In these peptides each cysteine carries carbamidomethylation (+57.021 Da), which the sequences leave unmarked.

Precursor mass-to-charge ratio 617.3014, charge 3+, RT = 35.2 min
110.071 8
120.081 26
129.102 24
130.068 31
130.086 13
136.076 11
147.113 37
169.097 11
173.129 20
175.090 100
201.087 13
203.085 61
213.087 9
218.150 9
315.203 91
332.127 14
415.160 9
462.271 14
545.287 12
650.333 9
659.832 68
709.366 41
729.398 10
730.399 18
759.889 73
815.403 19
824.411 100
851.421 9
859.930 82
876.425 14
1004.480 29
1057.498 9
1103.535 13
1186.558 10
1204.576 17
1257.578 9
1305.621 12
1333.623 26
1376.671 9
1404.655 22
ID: MAETVSARQPEGMFPAK (secure, 99%)
Calculated mass: 1848.8862 Da; Precursor mass error: -2.1 ppm; Intensity explained: 79%; Bond coverage: 13 of 16; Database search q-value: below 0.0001; Protein: G protein-regulated inducer of neurite outgrowth 1 (Gprin1, Q3UNH4); Precursor neutral mass: 1848.882 Da
Labelled peaks:
mz,ion
120.081,immonium F
129.102,y1-H2O
130.086,y1-NH3
147.113,y1
169.097,PA internal
175.090,a2
201.087,AE internal
203.085,b2
218.150,y2
315.203,y3
332.127,b3
415.160,b4-H2O
462.271,y4
650.333,y6
659.832,y12 2+
709.366,y13 2+
759.889,y14 2+
815.403,y15-H2O 2+
824.411,y15 2+
851.421,y16-NH3 2+
859.930,y16 2+
876.425,y8
1004.480,y9
1257.578,b12

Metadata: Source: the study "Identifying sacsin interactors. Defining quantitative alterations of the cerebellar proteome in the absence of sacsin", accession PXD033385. The study covers Homo sapiens and Mus musculus. Sample conditions: strain: C57BL/6; material: cerebellum; genotype: wild type; extract: whole tissue lysate (8 M urea); method: Orbitrap Exploris 480. The sample was digested using trypsin. For these spectra the fragmentation method was HCD.